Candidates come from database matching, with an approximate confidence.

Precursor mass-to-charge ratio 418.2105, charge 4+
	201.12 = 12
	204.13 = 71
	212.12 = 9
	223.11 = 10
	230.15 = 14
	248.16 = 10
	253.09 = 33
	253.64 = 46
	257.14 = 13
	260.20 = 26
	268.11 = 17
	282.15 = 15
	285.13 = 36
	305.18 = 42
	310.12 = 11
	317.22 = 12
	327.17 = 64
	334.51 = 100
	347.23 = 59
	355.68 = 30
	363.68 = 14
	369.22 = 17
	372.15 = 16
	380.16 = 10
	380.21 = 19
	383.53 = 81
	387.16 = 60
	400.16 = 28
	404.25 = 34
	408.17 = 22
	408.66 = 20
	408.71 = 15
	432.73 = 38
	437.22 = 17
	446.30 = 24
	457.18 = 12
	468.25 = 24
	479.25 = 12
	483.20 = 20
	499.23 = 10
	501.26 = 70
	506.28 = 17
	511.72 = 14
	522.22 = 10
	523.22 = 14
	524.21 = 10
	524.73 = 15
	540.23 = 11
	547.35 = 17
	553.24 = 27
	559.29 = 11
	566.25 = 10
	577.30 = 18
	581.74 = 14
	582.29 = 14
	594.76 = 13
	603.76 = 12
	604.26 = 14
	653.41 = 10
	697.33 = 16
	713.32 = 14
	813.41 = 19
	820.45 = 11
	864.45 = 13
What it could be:
#1 K[Carbamidomethyl]GHMAMHDGTTVSLK [0.40]
#2 KGH[Carbamidomethyl]MAMHDGTTVSLK [0.20]
#3 [Carbamidomethyl]-KGHMAMHDGTTVSLK [0.10]
#4 something else [0.30]
Observed mass: 1668.813 Da
Fragment matches, assuming the first: y3 347.23; b10-H2O^2 553.24; y2 260.20; y4 446.30; b8^2 483.20; b3 380.21; y5 547.35; b5 582.29; b6 713.32; b11-NH3^2 604.26; b9^2 511.72; y9^2 479.25; b11-H2O^2 603.76; y8 820.45

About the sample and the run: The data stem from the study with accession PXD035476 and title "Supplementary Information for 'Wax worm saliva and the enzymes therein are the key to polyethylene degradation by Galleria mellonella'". In terms of species, the sample is from Galleria mellonella. Experimental condition: material: saliva; time: larva; medium: beeswax. The sample was digested using trypsin. The mass spectrometer was Q Exactive HF.